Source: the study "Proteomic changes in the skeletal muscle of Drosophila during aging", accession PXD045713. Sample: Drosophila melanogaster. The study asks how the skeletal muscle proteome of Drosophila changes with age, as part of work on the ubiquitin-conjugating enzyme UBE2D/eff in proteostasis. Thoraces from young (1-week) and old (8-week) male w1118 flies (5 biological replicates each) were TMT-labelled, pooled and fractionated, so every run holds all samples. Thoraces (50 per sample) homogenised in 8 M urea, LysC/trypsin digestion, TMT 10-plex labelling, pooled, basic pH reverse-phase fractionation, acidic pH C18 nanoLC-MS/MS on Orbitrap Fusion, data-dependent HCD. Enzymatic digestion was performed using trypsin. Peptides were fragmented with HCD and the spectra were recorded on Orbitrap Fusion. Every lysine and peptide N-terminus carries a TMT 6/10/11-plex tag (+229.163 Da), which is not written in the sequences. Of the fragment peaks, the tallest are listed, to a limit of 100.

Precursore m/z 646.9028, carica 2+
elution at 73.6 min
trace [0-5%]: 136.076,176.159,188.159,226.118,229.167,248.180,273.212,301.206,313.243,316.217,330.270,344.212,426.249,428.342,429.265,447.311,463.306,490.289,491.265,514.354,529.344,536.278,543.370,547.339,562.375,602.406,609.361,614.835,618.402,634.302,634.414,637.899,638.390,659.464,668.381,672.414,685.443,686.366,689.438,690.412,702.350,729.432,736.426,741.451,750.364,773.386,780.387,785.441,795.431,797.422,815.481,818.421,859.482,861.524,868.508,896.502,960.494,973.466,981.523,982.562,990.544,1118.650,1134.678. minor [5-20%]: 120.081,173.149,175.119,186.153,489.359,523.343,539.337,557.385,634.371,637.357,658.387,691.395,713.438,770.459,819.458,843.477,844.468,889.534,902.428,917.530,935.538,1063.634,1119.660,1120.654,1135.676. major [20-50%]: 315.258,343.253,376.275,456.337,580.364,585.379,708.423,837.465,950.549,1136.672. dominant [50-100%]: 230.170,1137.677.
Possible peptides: {"LLEQGFK": "high"}
Calculated monoisotopic mass: 1291.7906 Da
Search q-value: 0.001
Neutral mass: 1291.791 Da
Stretches of unproven order: none
Marked peaks:
intact tag 230.170
b1 343.253
y1 376.275
y6 950.549
b3 585.379
y3 580.364
a1 315.258
y4 708.423
y5 837.465
b2 456.337
immonium F 120.081
b4 713.438
b5 770.459
y2 523.343
y4-NH3 691.395
b6 917.530
a3 557.385
y5-H2O 819.458
a6 889.534
a4 685.443
parent-NH3^2 638.390
a2 428.342
parent-H2O^2 637.899
y4-H2O 690.412